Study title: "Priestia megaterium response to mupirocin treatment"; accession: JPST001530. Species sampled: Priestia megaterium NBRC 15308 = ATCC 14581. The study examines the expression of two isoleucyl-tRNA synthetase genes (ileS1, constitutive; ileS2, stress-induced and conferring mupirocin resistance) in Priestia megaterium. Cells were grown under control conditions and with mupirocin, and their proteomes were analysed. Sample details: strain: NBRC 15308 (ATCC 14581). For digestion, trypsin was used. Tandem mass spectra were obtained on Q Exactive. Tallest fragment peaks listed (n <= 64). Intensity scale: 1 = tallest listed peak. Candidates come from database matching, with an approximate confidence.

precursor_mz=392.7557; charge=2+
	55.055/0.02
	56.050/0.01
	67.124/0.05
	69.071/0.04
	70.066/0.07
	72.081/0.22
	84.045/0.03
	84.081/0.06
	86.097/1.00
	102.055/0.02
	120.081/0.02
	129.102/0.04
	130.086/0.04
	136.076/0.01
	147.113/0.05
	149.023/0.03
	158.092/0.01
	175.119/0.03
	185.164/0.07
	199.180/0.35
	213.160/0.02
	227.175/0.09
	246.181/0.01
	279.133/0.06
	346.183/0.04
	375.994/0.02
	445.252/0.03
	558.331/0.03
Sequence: LLIVGNR, 0.60; IIIVGNR, 0.35
Mass alone cannot separate the I and L versions.
Neutral mass: 783.497 Da
Explained peaks (first sequence):
* 175.119 = y1+ +R
* 346.183 = y3+ +GN
* 445.252 = y4+ +V
* 558.331 = y5+ +I
* 227.175 = b2+ +LL
* 158.092 = y1-NH3+
* 199.180 = a2+
* 185.164 = int. IV-CO
* 213.160 = int. IV
* 72.081 = immonium V
* 86.097 = immonium L/I